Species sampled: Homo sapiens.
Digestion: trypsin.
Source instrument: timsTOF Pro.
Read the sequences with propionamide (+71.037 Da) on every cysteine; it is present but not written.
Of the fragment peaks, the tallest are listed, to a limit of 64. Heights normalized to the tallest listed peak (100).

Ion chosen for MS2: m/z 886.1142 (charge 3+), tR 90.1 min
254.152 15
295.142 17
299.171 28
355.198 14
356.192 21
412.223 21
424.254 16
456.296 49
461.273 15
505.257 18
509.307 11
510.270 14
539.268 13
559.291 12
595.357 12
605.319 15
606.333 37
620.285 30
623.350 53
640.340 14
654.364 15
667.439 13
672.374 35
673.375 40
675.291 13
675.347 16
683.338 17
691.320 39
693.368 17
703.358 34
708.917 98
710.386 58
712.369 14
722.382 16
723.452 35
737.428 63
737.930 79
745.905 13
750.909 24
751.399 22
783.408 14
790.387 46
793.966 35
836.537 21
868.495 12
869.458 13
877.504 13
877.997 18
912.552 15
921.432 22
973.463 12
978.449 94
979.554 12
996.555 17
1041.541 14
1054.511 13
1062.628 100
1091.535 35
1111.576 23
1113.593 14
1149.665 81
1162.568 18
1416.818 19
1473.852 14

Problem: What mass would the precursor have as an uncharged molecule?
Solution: 2655.321 Da, obtained as 3 × (m/z − 1.00728).

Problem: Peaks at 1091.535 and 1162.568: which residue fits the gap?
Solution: The gap is 71.033, which matches alanine (A), residue mass 71.037.

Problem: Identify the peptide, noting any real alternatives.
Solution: LPAAATFPVQDPASGAALGMVADCGVR (confident, 99%)

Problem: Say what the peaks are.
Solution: 505.257 y4, 620.285 y5, 691.320 y6, 790.387 y7, 921.432 y8, 978.449 y9, 1091.535 y10, 1162.568 y11, 424.254 b5, 672.374 b7, 868.495 b9, 996.555 b10, 1111.576 b11, 654.364 b7-H2O, 559.291 int PAAATF